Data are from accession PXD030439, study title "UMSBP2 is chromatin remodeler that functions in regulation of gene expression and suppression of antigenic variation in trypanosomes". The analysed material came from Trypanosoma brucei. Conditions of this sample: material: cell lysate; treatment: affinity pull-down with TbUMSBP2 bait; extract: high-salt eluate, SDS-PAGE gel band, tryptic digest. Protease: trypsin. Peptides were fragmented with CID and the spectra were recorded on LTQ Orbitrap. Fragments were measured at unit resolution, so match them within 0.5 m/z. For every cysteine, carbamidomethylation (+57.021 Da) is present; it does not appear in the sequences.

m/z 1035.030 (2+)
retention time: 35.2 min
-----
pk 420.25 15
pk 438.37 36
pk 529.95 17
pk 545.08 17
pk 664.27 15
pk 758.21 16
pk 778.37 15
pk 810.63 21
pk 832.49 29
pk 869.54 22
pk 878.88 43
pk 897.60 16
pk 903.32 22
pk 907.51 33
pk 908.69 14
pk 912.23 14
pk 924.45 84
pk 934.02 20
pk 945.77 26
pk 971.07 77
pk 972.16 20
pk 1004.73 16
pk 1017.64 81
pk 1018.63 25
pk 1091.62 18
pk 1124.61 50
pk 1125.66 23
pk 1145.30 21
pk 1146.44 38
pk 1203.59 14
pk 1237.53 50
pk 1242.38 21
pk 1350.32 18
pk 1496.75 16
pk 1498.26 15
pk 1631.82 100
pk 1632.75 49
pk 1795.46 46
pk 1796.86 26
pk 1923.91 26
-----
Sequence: ALELFEELAENKEDYKK (90%)
PTMs: none
Monoisotopic mass: 2068.0365 Da
Explained intensity: 51%
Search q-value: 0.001
Protein's organism: Trypanosoma brucei
Measured neutral mass: 2068.045 Da
Residues whose order the peaks leave open: A1-E3, L4-E7, A9-E10, K12-D14, Y15-K17
Fragment assignments:
- y3-H2O, 420.25
- y3, 438.37
- y5-H2O, 664.27
- y6, 810.63
- b7, 832.49
- y14-H2O²⁺, 869.54
- y14²⁺, 878.88
- y7-NH3, 907.51
- y7-NH3 iso1, 908.69
- y7, 924.45
- y15-H2O²⁺, 934.02
- b8, 945.77
- y9, 1124.61
- y9 iso1, 1125.66
- y10, 1237.53
- b14, 1631.82
- b14 iso1, 1632.75